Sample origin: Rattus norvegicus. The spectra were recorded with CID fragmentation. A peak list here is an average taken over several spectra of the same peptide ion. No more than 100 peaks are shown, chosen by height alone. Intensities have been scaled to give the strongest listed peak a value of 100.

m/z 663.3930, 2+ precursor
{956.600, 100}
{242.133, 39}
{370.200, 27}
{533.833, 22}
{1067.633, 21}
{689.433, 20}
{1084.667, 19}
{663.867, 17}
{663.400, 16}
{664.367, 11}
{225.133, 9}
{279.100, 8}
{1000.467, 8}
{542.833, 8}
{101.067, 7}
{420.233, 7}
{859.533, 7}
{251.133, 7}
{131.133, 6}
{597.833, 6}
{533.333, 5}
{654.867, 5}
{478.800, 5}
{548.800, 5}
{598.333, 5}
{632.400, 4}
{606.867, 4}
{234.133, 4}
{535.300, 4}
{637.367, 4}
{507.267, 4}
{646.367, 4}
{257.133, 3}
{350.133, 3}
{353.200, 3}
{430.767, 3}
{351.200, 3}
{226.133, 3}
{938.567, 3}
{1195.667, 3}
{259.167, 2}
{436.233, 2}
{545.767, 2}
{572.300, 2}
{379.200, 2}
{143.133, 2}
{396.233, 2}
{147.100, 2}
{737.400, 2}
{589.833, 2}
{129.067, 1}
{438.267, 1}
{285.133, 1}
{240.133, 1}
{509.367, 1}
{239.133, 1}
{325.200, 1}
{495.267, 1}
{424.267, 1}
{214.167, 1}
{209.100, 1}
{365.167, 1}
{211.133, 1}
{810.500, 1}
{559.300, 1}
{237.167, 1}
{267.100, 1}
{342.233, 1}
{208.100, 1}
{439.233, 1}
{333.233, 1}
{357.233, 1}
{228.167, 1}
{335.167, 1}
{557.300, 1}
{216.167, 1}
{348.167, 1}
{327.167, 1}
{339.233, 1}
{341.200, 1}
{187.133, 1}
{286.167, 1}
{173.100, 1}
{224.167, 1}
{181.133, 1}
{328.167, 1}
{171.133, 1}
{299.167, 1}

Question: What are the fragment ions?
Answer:
y10	956.600
b3	370.200
y11-H2O++	533.833
y11-NH3	1067.633
y7	689.433
y11	1084.667
prec++	663.400
b2-NH3	225.133
y11++	542.833
y4	420.233
y9	859.533
y12-H2O++	597.833
y5	533.333
prec-NH3++	654.867
y10++	478.800
y12-H2O++ isotope	598.333
y6	632.400
y12++	606.867
b6	637.367
b5-NH3	507.267
b3-NH3	353.200
b2-NH3 isotope	226.133
y10-H2O	938.567
y12-NH3	1195.667
internal QPGI	396.233
internal PGIGV	424.267

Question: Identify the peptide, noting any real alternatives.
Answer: IQQPGIGVISVSK, secure

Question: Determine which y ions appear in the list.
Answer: y4, y5, y6, y7, y9, y10, y11 and y12.

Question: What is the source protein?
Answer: Acyl-coenzyme A amino acid N-acyltransferase 2 (Acnat2, Q5FVR5), residues 223 to 235.